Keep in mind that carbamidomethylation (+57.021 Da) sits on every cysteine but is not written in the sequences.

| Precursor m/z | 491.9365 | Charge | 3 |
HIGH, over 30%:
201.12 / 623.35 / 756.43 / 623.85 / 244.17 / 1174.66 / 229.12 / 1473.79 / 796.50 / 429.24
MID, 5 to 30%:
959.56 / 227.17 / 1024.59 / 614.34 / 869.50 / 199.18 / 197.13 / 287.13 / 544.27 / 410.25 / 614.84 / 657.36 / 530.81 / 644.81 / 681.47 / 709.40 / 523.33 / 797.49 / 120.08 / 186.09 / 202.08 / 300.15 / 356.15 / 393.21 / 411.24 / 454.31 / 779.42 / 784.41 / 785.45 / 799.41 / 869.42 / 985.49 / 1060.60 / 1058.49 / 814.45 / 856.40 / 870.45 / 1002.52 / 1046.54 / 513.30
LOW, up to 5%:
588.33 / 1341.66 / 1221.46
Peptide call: DLANTYDVKPLPK
Probability correct: 99%
Formula: C67H108N16O21 | Monoisotopic mass: 1472.7875 Da | Precursor mass error: +0.1 ppm | Bond coverage: 8 of 12 | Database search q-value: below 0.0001 | Neutral mass: 1472.788 Da
Fragment ions: 201.12 (a2), 229.12 (b2), 244.17 (y2), 300.15 (b3), 454.31 (y4), 530.81 (y9++), 614.34 (y11-H2O++), 614.84 (y11-NH3++), 623.35 (y11++), 681.47 (y6), 796.50 (y7), 959.56 (y8), 1002.52 (b9-H2O), 1060.60 (y9), 1174.66 (y10)

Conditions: Origin (species): Sus scrofa domesticus. Protein cleavage by trypsin. Acquired on TripleTOF 5600.